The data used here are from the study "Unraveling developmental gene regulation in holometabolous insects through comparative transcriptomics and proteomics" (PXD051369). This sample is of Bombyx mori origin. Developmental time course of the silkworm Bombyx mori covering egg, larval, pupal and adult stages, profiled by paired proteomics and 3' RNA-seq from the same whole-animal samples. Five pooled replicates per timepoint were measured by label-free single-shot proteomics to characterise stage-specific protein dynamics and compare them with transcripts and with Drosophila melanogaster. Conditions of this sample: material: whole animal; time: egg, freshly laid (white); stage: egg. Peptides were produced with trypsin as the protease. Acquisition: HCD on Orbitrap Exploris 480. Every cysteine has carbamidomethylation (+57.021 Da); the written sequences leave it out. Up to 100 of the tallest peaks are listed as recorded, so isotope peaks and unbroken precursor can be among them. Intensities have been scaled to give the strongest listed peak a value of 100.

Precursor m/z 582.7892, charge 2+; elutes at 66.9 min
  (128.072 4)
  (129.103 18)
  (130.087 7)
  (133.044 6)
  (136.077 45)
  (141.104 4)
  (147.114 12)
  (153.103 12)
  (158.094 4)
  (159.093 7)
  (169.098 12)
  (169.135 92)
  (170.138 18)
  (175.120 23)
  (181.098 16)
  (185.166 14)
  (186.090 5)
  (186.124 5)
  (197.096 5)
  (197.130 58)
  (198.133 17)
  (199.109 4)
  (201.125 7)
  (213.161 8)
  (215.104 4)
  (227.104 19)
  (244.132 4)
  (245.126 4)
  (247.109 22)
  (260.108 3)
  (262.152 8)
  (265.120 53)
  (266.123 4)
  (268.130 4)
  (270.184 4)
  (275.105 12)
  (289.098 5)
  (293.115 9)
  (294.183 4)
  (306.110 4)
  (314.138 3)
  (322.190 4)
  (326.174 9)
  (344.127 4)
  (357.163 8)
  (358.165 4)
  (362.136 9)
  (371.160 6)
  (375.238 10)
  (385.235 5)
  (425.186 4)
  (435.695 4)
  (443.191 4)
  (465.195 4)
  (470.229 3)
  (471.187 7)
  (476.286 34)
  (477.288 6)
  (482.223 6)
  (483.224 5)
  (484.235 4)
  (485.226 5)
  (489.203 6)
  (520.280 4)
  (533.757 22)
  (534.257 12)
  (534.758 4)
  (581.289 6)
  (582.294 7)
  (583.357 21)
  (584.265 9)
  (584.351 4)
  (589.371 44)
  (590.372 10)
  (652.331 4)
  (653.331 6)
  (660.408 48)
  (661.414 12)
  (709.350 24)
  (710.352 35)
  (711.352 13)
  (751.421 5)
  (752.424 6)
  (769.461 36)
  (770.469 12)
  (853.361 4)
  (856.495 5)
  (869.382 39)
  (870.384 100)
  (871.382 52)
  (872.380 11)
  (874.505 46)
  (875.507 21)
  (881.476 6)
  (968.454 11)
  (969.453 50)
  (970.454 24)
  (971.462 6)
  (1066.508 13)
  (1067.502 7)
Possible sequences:
- VPVCGAVCFR 0.99
Elemental formula: C50H81N15O13S2 | Theoretical neutral mass: 1163.5580 Da | Error: +5.0 ppm | Matched intensity: 22% | Protein match: Chorion HcA (BmCho-60, A0A0K2S2V5) | Location: 63-72 | Taxon: Bombyx mori | Precursor neutral mass: 1163.564 Da | Order not fixed by the main ion series: V1-P2, A6-V7
Peak labels: 133.044 = imm. C(cam) | 158.094 = y1-NH3 | 169.135 = a2 | 170.138 = a2+i | 175.120 = y1 | 197.130 = b2 | 198.133 = b2+i | 289.098 = int. CGA | 322.190 = y2 | 357.163 = int. PVC | 358.165 = int. PVC+i | 465.195 = y3-NH3 | 482.223 = y3 | 652.331 = y5 | 709.350 = y6 | 869.382 = y7 | 968.454 = y8